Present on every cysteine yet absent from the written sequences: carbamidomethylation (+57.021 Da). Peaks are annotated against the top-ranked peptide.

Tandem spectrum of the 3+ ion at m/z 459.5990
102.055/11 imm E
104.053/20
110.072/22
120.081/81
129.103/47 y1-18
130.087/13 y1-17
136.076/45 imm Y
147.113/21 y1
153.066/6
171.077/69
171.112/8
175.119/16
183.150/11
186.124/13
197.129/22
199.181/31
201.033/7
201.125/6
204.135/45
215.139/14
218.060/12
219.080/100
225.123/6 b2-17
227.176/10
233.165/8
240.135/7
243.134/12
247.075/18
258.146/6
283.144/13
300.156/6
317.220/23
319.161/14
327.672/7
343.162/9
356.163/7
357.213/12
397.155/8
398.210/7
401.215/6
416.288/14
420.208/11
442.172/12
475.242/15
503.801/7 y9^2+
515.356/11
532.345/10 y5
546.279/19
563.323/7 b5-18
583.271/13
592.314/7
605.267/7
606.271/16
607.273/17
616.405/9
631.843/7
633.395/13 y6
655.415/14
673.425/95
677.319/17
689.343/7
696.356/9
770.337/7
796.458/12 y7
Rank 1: QLEPIYTSLGKK [strong, 85%]
Mods: none
Intensity explained: 17%
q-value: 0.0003
From protein: Protein disulfide-isomerase A4 (Pdia4, P08003)
Precursor neutral mass: 1375.775 Da
Probably mixed in: DMGTVVLGK (2+, m/z 460.25): y2 204.135, b2 247.075, y3 317.220, y4 416.288, y5 515.356, y6 616.405, y7 673.425

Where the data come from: Taxon: Mus musculus. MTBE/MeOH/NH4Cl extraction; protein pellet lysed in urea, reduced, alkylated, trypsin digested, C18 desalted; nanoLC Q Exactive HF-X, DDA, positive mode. Sample conditions: genotype: wild type; health: healthy. The proteins had been digested by trypsin. Fragmentation: HCD; instrument: Q Exactive HF-X.